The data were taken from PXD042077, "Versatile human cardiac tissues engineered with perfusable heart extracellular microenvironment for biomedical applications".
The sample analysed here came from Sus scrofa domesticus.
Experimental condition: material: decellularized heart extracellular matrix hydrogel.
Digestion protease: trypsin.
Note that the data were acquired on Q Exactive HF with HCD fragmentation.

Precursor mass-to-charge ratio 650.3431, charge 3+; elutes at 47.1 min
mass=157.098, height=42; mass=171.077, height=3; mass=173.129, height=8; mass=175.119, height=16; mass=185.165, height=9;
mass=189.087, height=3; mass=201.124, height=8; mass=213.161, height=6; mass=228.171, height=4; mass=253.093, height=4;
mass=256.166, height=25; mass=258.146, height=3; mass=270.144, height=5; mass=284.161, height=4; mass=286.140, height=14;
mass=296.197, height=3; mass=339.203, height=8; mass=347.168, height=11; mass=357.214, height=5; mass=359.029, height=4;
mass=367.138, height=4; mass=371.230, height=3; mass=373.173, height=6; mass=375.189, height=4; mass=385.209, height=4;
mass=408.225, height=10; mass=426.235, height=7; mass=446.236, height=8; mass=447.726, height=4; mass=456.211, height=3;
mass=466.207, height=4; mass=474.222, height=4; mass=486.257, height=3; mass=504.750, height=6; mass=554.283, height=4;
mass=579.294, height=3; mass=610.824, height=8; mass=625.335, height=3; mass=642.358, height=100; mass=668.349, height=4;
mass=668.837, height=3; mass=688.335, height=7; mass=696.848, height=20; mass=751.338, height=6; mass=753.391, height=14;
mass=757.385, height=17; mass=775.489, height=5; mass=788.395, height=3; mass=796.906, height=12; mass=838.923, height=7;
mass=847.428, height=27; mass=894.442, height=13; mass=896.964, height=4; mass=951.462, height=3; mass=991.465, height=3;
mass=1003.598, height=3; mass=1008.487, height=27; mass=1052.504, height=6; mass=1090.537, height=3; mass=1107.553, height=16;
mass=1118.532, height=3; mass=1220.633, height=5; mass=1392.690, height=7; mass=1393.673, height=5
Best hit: [+43.0058]-LVTSIGDIVNHDPVVGDR, 85%
Mods: carbamylation on the N-terminus | Formula: C83H137N25O29 | Error: +3.1 ppm | Backbone bonds with an ion: 14 of 17 | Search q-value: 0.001 | Neutral mass: 1948.007 Da | Order not fixed by the main ion series: G6-D7, P13-V14, G16-D17
Marked peaks: 175.12: y1, 347.17: y3, 446.24: y4, 642.36: y6, 757.39: y7, 894.44: y8, 447.73: y8(2+), 1008.49: y9, 504.75: y9(2+), 1107.55: y10, 554.28: y10(2+), 1220.63: y11, 610.82: y11(2+), 1392.69: y13, 696.85: y13(2+), 753.39: y14(2+), 796.91: y15(2+), 847.43: y16(2+), 896.96: y17(2+), 157.10: b1, 256.17: b2, 357.21: b3, 625.34: y6-NH3, 991.47: y9-NH3, 1090.54: y10-NH3, 688.34: y13-NH3(2+), 788.40: y15-NH3(2+), 838.92: y16-NH3(2+), 339.20: b3-H2O, 426.24: b4-H2O, 228.17: a2, 171.08: int(TS-H2O), 173.13: int(VT-CO), 185.17: int(IV-CO), 189.09: int(TS), 201.12: int(VT), 213.16: int(IV), 253.09: int(HD), 258.15: int(SIG), 286.14: int(IGD), 296.20: int(PVV), 367.14: int(NHD), 373.17: int(SIGD), 385.21: int(GDIV), 466.21: int(VNHD)